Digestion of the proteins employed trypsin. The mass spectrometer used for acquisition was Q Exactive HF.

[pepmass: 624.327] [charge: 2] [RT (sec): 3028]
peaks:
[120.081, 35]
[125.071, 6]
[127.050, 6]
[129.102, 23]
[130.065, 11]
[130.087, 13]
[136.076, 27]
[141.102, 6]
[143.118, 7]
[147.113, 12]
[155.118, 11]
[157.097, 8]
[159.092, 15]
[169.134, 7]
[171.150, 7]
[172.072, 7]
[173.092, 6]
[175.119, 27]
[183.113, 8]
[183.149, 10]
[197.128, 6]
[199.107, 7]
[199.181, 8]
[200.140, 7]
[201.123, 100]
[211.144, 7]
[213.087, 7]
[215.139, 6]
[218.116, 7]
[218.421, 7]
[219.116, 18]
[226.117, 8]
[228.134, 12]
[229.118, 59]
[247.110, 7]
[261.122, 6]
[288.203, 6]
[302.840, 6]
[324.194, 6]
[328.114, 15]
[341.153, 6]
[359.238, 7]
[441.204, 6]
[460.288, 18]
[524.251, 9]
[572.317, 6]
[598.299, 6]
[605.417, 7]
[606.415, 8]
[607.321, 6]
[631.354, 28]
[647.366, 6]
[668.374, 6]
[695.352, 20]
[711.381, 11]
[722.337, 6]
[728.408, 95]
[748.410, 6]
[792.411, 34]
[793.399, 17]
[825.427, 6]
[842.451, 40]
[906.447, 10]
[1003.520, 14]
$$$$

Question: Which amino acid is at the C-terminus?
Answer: Arginine (R).

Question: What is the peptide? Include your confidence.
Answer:
- DLINPPYM[Oxidation]IR | 0.99

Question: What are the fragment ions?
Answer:
136.076 → Imm-Y
175.119 → y1
201.123 → a2
229.118 → b2
288.203 → y2
324.194 → b3-18
598.299 → y4
631.354 → y5-64
695.352 → y5
728.408 → y6-64
792.411 → y6
842.451 → y7-64
906.447 → y7

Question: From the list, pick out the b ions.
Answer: b2.